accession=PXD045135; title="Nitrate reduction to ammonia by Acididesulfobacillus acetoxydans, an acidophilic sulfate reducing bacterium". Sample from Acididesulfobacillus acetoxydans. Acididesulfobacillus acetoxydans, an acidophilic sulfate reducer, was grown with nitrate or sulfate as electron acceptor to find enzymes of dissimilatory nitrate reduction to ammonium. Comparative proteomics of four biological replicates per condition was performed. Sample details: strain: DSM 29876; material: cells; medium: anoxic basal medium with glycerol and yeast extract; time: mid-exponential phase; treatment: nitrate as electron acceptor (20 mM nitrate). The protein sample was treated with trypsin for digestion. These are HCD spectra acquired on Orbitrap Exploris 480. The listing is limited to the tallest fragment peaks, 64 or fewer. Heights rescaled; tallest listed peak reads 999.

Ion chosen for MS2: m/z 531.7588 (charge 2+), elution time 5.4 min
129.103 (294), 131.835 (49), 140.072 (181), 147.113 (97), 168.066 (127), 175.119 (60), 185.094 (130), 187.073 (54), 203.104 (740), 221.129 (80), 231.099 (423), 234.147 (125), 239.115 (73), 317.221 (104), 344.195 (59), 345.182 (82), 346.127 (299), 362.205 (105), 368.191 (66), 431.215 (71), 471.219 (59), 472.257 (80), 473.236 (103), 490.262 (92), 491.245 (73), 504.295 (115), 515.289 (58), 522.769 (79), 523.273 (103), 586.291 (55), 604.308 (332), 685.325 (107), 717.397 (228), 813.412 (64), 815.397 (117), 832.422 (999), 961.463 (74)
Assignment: TEDLNQQSK (99%)
Elemental formula: C42H71N13O19
Mass error: +3.9 ppm
Intensity explained: 73%
Backbone bonds with an ion: 8 of 8
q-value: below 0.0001
Protein: Quinonprotein alcohol dehydrogenase-like superfamily (DEACI_2537, A0A8S0XXM2)
Taxon: Acididesulfobacillus acetoxydans
Residues whose order the peaks leave open: none
Annotation: y(1)-H2O (129.103); y(1) (147.113); a(2) (203.104); b(2) (231.099); y(2) (234.147); y(3)-H2O (344.195); y(3)-NH3 (345.182); b(3) (346.127); y(3) (362.205); int(DLNQ) (471.219); y(4)-H2O (472.257); y(4)-NH3 (473.236); y(4) (490.262); y(5)-H2O (586.291); y(5) (604.308); y(6) (717.397); y(7)-NH3 (815.397); y(7) (832.422); y(8) (961.463)